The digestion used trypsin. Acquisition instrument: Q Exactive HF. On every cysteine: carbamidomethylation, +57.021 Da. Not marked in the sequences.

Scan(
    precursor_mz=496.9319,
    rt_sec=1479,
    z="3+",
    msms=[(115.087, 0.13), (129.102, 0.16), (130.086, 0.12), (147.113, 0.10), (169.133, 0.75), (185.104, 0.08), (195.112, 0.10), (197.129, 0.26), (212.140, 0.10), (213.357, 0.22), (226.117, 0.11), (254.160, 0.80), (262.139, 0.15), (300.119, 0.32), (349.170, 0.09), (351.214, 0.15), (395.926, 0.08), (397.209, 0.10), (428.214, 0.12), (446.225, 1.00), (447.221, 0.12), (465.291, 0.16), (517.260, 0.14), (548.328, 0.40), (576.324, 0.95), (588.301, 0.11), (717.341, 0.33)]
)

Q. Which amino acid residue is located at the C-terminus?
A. Lysine (K)

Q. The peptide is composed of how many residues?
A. The peptide has 14 residues.

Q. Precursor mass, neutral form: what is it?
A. 1487.774 Da, which is the difference m/z − 1.00728 multiplied by 3.

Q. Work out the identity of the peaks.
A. 147.113 = y1, 262.139 = y2, 349.170 = y3, 446.225 = y4, 517.260 = y5, 588.301 = y6, 717.341 = y7, 254.160 = b2, 351.214 = b3, 576.324 = b5, 129.102 = y1-H2O, 130.086 = y1-NH3, 428.214 = y4-H2O, 548.328 = a5, 169.133 = internal PV-CO, 195.112 = internal PP, 197.129 = internal PV, 226.117 = internal PQ, 300.119 = internal PSD, 397.209 = internal PVEA

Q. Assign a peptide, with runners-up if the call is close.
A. {"PRPPQPVEAAPSDK": "high, 99%"}

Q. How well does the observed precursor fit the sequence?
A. Compared with the calculated m/z (496.9317), the error amounts to +0.4 ppm.

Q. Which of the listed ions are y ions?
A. y1, y2, y3, y4, y5, y6 and y7.

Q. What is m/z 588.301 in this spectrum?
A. That peak, m/z 588.301, is y6: the last 6 residues (AAPSDK), charge 1+.